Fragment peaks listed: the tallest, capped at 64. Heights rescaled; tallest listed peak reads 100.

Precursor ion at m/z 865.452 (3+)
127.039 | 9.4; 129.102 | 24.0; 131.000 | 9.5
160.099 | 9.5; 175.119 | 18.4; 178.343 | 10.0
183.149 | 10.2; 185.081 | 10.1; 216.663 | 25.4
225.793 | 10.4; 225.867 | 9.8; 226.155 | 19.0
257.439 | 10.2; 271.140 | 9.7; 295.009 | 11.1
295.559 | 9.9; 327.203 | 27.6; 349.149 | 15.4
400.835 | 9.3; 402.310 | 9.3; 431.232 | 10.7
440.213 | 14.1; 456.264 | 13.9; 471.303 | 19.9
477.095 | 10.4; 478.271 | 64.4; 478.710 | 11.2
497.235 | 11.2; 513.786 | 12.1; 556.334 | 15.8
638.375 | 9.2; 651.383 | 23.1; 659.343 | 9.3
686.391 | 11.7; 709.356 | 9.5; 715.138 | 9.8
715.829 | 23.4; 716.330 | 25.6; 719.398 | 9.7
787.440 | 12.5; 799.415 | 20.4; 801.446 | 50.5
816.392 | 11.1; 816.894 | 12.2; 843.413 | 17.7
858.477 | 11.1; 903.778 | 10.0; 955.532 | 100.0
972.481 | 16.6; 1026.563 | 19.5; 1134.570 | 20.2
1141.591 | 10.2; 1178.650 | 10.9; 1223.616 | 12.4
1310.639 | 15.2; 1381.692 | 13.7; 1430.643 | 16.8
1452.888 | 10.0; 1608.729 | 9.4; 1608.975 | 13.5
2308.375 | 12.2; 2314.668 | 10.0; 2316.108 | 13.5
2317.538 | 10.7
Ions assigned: 175.119: y1, 327.203: b3, 471.303: y4, 478.271: y9^2, 513.786: y10^2, 651.383: b6, 686.391: y6, 787.440: y7, 799.415: y23^3, 816.894: y16^2, 858.477: y8, 955.532: y9, 972.481: y19^2, 1026.563: y10, 1134.570: y22^2, 1141.591: y11, 1178.650: b11
Call: TPKPVQPITSESSTDAPATSQPAKR
Confidence: firm, 99%
Alternatives: none
Bonds covered: 13 of 24
Organism: Phaffia rhodozyma

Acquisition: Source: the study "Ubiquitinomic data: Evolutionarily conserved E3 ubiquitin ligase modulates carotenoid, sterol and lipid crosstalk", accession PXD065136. Sample species: Phaffia rhodozyma. Conditions of this sample: strain: CBS 6938; material: cells; time: 12 h culture; extract: K-ε-GG ubiquitin remnant peptide enrichment. For digestion, trypsin was used. MS/MS on Q Exactive HF-X, fragmentation by HCD.